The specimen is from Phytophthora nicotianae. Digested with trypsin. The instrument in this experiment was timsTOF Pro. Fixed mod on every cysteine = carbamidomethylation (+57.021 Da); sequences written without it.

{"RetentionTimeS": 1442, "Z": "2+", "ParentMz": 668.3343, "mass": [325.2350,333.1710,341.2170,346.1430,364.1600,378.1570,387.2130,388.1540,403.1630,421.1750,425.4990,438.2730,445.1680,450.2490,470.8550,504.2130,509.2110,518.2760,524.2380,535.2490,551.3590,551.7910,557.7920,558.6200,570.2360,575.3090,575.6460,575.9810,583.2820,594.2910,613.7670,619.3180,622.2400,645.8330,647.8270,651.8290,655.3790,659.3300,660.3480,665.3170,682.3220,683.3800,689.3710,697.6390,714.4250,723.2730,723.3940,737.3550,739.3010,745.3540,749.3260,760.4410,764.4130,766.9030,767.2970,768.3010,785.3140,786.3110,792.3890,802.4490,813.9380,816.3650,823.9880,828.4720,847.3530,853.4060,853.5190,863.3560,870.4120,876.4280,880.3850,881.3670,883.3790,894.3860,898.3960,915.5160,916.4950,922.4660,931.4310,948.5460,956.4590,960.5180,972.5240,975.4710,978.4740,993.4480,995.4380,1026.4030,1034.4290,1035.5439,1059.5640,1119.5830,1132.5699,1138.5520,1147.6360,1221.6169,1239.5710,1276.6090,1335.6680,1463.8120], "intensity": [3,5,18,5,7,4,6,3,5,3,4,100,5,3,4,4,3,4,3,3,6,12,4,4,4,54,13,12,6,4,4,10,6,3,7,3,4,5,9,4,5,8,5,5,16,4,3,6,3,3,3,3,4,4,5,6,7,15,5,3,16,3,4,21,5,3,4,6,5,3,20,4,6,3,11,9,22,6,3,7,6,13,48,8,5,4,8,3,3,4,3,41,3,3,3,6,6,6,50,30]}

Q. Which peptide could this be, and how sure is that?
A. DTFGSNYIPPPK - almost certain

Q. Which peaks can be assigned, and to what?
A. 341.2170 is y3, 438.2730 is y4, 551.3590 is y5, 714.4250 is y6, 828.4720 is y7, 972.5240 is y9, 1119.5830 is y10, 421.1750 is b4, 622.2400 is b6, 785.3140 is b7, 898.3960 is b8, 995.4380 is b9, 551.7910 is y10-NH3²⁺, 346.1430 is b3-H2O, 403.1630 is b4-H2O, 767.2970 is b7-H2O, 880.3850 is b8-H2O, 881.3670 is b8-NH3, 659.3300 is precursor-H2O²⁺, 1335.6680 is precursor

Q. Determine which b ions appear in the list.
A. b4, b6, b7, b8 and b9.

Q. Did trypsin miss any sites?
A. Zero missed sites.

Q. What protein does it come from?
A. Calcium-transporting ATPase (AM587_10007130, A0A0W8DZR8), residues 68 to 79 (other genes whose proteins hold it: 3).